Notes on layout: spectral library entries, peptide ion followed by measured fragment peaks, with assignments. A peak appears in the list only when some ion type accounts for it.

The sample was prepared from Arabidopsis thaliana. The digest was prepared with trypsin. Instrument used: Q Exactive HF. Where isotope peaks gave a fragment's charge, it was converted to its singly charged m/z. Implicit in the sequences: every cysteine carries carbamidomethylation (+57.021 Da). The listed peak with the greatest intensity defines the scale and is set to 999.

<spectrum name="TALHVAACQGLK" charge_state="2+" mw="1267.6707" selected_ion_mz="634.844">
<peak_mz>101.071 110.072 129.102 130.086 145.097 147.113 173.092 209.140 223.156 237.135 251.150 260.198 286.177 317.218 350.219 395.239 423.237 445.279 494.313 522.304 548.801 584.321 605.313 646.365 664.378 676.345 747.382 824.412 846.450 983.508 1009.491 1096.598 1268.684</peak_mz>
<intensity>18 173 100 29 42 85 98 37 23 51 66 20 18 34 21 96 169 18 32 113 75 17 36 15 19 70 338 14 287 472 64 25 999</intensity>
<label>"Q immonium" "H immonium" "y1-H2O" "y1-NH3" "a2" "y1" "b2" "internal HV-CO" "internal LH-CO" "internal HV" "internal LH" "y2" "b3" "y3" "internal LHV" "a4" "b4" "y4" "a5" "b5" "y10²⁺" "y11²⁺" "y5" "b7-H2O" "b7" "y6" "y7" "b8" "y8" "y9" "b10" "y10" "p"</label>
</spectrum>
Confidence: almost certain, 99%

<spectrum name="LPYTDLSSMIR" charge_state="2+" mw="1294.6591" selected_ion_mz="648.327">
<peak_mz>136.076 175.118 183.149 211.144 362.173 477.195 506.270 590.279 593.307 706.396 821.417 922.466 1085.530 1164.569 1182.578 1295.662</peak_mz>
<intensity>110 54 163 164 57 47 42 53 153 132 254 515 485 234 999 688</intensity>
<label>"Y immonium" "y1" "a2" "b2" "internal PYT" "internal PYTD" "y4" "b5" "y5" "y6" "y7" "y8" "y9" "y10-H2O" "y10" "p"</label>
</spectrum>
Confidence: highly likely, 90%

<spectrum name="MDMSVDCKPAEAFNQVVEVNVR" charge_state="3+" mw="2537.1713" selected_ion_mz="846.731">
<peak_mz>175.119 201.123 219.079 229.117 243.109 247.075 262.118 274.187 276.065 289.132 298.140 334.106 369.175 378.115 388.230 390.179 404.160 433.173 447.136 465.147 487.300 546.203 564.213 598.326 616.341 630.289 679.243 715.410 814.479 924.529 942.538 1037.529 1056.580 1203.650 1274.678 1335.538 1482.609 1483.601 1571.821 1596.654 1699.912 1707.680 1724.706 1823.789 1859.941 1957.945 1974.968 2144.056 2161.068 2292.104 2390.123</peak_mz>
<intensity>59 23 77 30 65 245 27 23 40 48 34 26 43 80 88 25 32 37 97 70 183 70 39 25 327 32 33 999 481 39 220 48 206 52 45 89 28 33 85 92 28 37 145 47 113 57 135 36 139 70 30</intensity>
<label>"y1" "internal VE-CO" "a2" "internal VE" "internal NQ" "b2" "internal FN" "y2" "internal DC" "internal CK" "internal PAE" "internal DMS" "internal PAEA" "b3" "y3" "internal FNQ" "internal DCK" "internal DMSV" "b4-H2O" "b4" "y4" "b5-H2O" "b5" "y5-H2O" "y5" "internal PAEAFN" "b6" "y6" "y7" "y8-H2O" "y8" "y18²⁺" "y9" "y10" "y11" "b12" "b13" "b13 13C" "y14" "b14" "y15" "b15-NH3" "b15" "b16" "y16" "y17-NH3" "y17" "y19-NH3" "y19" "y20" "y21-NH3"</label>
</spectrum>
Confidence: almost certain, 99%

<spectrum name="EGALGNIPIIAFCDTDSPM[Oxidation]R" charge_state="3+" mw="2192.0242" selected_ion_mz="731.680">
<peak_mz>157.133 169.061 171.112 172.071 175.119 183.149 185.128 187.071 191.118 199.180 211.144 219.112 227.176 258.108 276.065 285.156 308.106 324.227 325.188 353.180 355.207 371.190 395.265 410.203 419.205 423.130 442.239 506.237 524.246 525.229 542.254 542.333 557.267 621.265 637.330 638.316 655.340 658.316 722.313 734.377 752.393 769.855 773.342 817.384 837.337 848.455 865.479 933.369 978.560 979.356 997.369 1049.595 1080.438 1144.438 1151.476 1215.478 1264.567 1328.559 1538.688 1539.690</peak_mz>
<intensity>51 49 46 51 135 244 70 81 154 113 298 99 64 231 125 109 128 212 114 75 109 57 261 58 307 57 295 616 140 298 154 55 127 321 430 660 514 188 323 62 307 89 440 71 730 71 713 543 289 229 999 226 409 540 307 411 99 99 71 98</intensity>
<label>"internal AL-CO" "b2-H2O" "internal LG" "internal GN" "y1" "internal IP-CO" "internal AL" "b2" "internal AF-CO" "internal II-CO" "internal IP" "internal AF" "internal II" "b3" "internal CD" "internal LGN" "internal FC" "internal IPI" "internal NIP" "b4-H2O" "y3-CH4SO" "b4" "internal PIIA" "b5-H2O" "y3" "internal FCD" "y4-CH4SO" "y4" "b6-H2O" "b6-NH3" "b6" "internal PIIAF" "y5-CH4SO" "y5" "b7-H2O" "b7-NH3" "b7" "y6-CH4SO" "y6" "b8-H2O" "b8" "y13²⁺" "y7-CH4SO" "y14-H2O²⁺" "y7" "b9-NH3" "b9" "y8-CH4SO" "b10" "y8-H2O" "y8" "b11" "y9-CH4SO" "y9" "y10-CH4SO" "y10" "y11-CH4SO" "y11" "y13" "y13 13C"</label>
</spectrum>
Confidence: almost certain, 99%

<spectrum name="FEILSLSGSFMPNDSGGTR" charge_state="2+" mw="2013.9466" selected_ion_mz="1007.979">
<peak_mz>173.128 175.119 199.180 201.123 215.138 227.176 243.133 249.123 277.118 296.196 314.207 333.188 345.178 356.217 362.207 390.202 475.293 477.239 503.286 562.326 572.307 590.317 592.262 685.392 703.406 706.314 772.421 786.333 790.434 803.363 934.403 1063.536 1081.474 1168.502 1207.517 1225.524 1294.535 1312.556 1407.634 1425.641 1512.672 1625.755</peak_mz>
<intensity>19 31 35 41 19 35 42 90 714 55 45 20 26 34 38 579 47 389 92 34 217 116 37 51 37 18 15 42 23 999 364 20 280 248 30 704 81 995 25 340 588 169</intensity>
<label>"internal LS-CO" "y1" "internal IL-CO" "internal LS" "internal EI-CO" "internal IL" "internal EI" "a2" "b2" "internal ILS-H2O" "internal ILS" "y3" "internal SLSG" "internal EIL" "a3" "b3" "a4" "y5" "b4" "a5" "b5-H2O" "b5" "y6" "b6-H2O" "b6" "y7" "b7-H2O" "y8-NH3" "b7" "y8" "y9" "b10-H2O" "y10" "y11" "y12-H2O" "y12" "y13-H2O" "y13" "y14-H2O" "y14" "y15" "b15"</label>
</spectrum>
Confidence: almost certain, 99%